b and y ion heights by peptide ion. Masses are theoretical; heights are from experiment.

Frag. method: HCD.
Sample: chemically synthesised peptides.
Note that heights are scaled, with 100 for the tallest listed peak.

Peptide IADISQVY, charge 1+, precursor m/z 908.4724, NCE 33
182.081 13 y1
185.128 10 b2
281.150 10 y2
300.155 100 b3
413.239 13 b4
496.240 2 y4
500.271 9 b5
628.330 11 b6
727.398 8 b7

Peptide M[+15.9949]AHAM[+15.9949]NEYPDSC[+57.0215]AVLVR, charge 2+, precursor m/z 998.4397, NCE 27
175.119 21 y1
274.187 7 y2
356.139 42 b3
387.271 16 y3
427.176 24 b4
486.340 4 y4
574.211 11 b5
688.254 7 b6
717.408 3 y6
804.440 46 y7
817.297 18 b7
889.403 86 y15++
919.467 3 y8
924.922 4 y16++
980.360 27 b8
1016.519 100 y9
1179.583 45 y10
1192.440 11 b10
1308.625 15 y11
1422.668 25 y12
1569.704 19 y13
1640.741 15 y14

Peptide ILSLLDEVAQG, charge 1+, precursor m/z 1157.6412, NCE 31
204.098 11 y2
227.175 38 b2
275.135 8 y3
314.207 100 b3
427.292 78 b4
540.376 24 b5
655.403 37 b6
784.445 38 b7
883.513 25 b8
954.551 8 b9

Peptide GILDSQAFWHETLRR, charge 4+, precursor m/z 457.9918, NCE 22
171.113 26 b2
175.119 2 y1
284.197 4 b3
333.182 1 y7+++
406.230 5 y6++
448.570 2 y10+++
477.581 22 y11+++
499.270 9 y7++
515.923 44 y12+++
553.618 100 y13+++
572.804 19 y8++
608.323 38 y9++
672.352 15 y10++
715.868 63 y11++
773.381 42 y12++

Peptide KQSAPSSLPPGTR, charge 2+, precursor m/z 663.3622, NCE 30
175.119 4 y1
257.161 10 b2
344.193 4 b3
415.230 22 b4
430.241 5 y4
456.251 4 y9++
527.294 42 y5
599.315 4 b6
640.378 5 y6
686.347 1 b7
727.410 5 y7
799.431 12 b8
814.442 6 y8
911.495 100 y9
982.532 15 y10
1069.564 66 y11
1197.622 19 y12

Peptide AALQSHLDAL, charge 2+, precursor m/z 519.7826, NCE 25
132.102 68 y1
143.081 47 b2
203.139 44 y2
256.166 35 b3
384.224 12 b4
418.717 38 b8++
448.745 100 y8++
454.235 44 b9++
484.264 12 y9++
568.309 12 y5
608.315 9 b6
655.341 53 y6
721.399 12 b7
783.400 74 y7
836.426 68 b8
896.484 71 y8
907.463 85 b9
967.521 12 y9

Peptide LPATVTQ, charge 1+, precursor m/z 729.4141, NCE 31
147.076 14 y1
211.144 40 b2
248.124 92 y2
282.181 24 b3
383.229 100 b4
448.240 11 y4
482.297 71 b5
583.345 39 b6
616.330 64 y6

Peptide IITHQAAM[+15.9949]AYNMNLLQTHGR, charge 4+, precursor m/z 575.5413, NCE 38
175.119 34 y1
227.175 14 b2
232.140 38 y2
356.198 6 y6++
368.211 8 b7++
369.199 37 y3
412.741 4 y7++
441.729 5 b8++
470.247 59 y4
535.282 5 y9++
593.341 15 b5
598.306 95 y5
664.378 25 b6
711.390 100 y6
735.415 40 b7
824.474 30 y7
882.450 25 b8
938.517 58 y8
953.487 7 b9
1069.557 7 y9
1183.600 14 y10

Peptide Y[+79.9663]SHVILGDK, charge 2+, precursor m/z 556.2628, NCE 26
147.113 41 y1
262.140 12 y2
319.161 47 y3
331.069 4 b2
391.232 100 y7++
432.245 38 y4
434.748 24 y8++
468.128 36 b3
545.329 53 y5
567.196 48 b4
644.398 38 y6
680.280 44 b5
781.457 14 y7
793.364 38 b6
850.386 12 b7
868.489 2 y8
965.413 40 b8

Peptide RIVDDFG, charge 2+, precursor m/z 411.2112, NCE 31
223.108 5 y2
270.192 5 b2
369.261 6 b3
484.288 18 b4
599.315 100 b5
746.383 1 b6